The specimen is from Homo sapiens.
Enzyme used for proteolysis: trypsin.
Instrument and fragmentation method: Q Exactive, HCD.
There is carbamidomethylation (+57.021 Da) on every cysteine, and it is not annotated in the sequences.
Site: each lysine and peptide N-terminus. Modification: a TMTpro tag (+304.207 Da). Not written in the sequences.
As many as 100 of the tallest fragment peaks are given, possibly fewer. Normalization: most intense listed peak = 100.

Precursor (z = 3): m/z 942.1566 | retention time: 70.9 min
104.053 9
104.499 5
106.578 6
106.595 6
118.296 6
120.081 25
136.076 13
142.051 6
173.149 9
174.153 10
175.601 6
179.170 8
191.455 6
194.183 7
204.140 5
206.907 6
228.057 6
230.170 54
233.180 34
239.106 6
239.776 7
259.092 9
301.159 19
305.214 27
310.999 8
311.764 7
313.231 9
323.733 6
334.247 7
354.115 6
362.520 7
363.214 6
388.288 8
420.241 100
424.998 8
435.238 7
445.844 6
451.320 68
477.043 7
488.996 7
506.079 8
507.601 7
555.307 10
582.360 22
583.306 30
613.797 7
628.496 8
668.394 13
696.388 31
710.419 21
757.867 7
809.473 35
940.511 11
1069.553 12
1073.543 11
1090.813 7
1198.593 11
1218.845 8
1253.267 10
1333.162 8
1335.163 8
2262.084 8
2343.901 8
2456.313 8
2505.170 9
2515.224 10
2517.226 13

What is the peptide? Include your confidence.
DYLLMEEEFIRNQEQMK (almost certain, 99%)

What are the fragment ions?
mz,ion
104.053,immonium M
120.081,immonium F
136.076,immonium Y
259.092,int EE
305.214,whole tag
420.241,b1
451.320,y1
555.307,a2
582.360,y2
583.306,b2
668.394,a3
696.388,b3
710.419,y3
809.473,b4
940.511,b5
1069.553,b6
1198.593,b7